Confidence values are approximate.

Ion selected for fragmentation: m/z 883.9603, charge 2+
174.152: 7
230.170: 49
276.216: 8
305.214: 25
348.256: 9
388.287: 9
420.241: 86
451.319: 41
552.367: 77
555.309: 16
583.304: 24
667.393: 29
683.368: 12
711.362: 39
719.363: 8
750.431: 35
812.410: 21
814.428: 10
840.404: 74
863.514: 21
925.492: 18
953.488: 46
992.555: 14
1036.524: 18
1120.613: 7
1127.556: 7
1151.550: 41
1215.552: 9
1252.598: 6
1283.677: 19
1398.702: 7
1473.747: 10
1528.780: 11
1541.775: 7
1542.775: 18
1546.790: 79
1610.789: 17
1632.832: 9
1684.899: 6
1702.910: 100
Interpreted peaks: 451.319 [y1 +K(tmtpro)]; 552.367 [y2 +T]; 667.393 [y3 +N(deam)]; 814.428 [y4 +M(ox)]; 420.241 [b1 +(tmtpro)-D]; 583.304 [b2 +Y]; 711.362 [b3 +Q]; 840.404 [b4 +E]; 953.488 [b5 +L]; 1215.552 [b7 +M(ox)N(deam)]; 750.431 [y4-CH4SO]; 863.514 [y5-CH4SO]; 992.555 [y6-CH4SO]; 1120.613 [y7-CH4SO]; 1283.677 [y8-CH4SO]; 1036.524 [b6-CH4SO]; 1151.550 [b7-CH4SO]; 1252.598 [b8-CH4SO]; 555.309 [a2]; 683.368 [a3]; 812.410 [a4]; 925.492 [a5]; 305.214 [tag ion]
Matches:
* (tmtpro)-DYQELM(ox)N(deam)TK(tmtpro), 99%
Modified residues: a TMTpro tag on the N-terminus, oxidation on M6, deamidation on N7 and a TMTpro tag on K9; Mass error: +0.4 ppm; Explained intensity: 66%; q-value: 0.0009

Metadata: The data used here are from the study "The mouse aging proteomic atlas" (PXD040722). Taxon: Mus musculus. Sample conditions: strain: C57BL/6J; genotype: wild type; mixed in run: ages 6, 15, 24 and 30 months. Digestion protease: trypsin. Spectra were acquired on Orbitrap Fusion Lumos.